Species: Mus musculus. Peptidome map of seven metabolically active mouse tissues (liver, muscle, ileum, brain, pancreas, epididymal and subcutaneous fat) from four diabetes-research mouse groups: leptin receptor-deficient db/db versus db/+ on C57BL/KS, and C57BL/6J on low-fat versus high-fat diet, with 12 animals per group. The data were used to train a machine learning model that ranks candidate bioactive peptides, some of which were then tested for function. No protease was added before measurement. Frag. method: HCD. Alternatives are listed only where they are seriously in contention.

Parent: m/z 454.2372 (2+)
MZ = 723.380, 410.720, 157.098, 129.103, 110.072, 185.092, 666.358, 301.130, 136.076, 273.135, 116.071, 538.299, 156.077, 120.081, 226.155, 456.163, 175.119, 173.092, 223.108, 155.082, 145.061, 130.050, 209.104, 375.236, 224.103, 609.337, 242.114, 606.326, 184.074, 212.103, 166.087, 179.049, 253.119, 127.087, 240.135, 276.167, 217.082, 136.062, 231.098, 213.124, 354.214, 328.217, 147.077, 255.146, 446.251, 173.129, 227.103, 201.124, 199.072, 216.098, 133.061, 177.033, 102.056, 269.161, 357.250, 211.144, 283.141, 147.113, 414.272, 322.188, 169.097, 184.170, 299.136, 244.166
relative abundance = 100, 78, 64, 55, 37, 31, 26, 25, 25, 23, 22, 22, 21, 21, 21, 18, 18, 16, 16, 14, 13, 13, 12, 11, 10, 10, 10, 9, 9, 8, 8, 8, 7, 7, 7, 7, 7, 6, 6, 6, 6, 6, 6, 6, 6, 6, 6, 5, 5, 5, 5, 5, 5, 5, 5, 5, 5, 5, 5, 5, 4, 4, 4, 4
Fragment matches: 127.087 [int PG-CO]; 136.076 [imm. Y]; 155.082 [int PG]; 157.098 [a2]; 173.129 [int VT-CO]; 175.119 [y1]; 185.092 [b2]; 201.124 [int VT]; 212.103 [int PGG]; 224.103 [b3-H2O]; 242.114 [b3]; 276.167 [y2]; 283.141 [int PGGA]; 299.136 [b4]; 375.236 [y3]; 410.720 [y8²⁺]; 538.299 [y4]; 609.337 [y5]; 666.358 [y6]; 723.380 [y7]
First choice: SPGGAYVTR
Estimated probability: 0.99
Alternative assignments: nothing close
Chemical formula: C39H62N12O13 | Calculated monoisotopic mass: 906.4559 Da | Backbone bonds with an ion: 8 of 8 | Protein match: Vimentin (Vim, P20152) | Position in protein: 56-64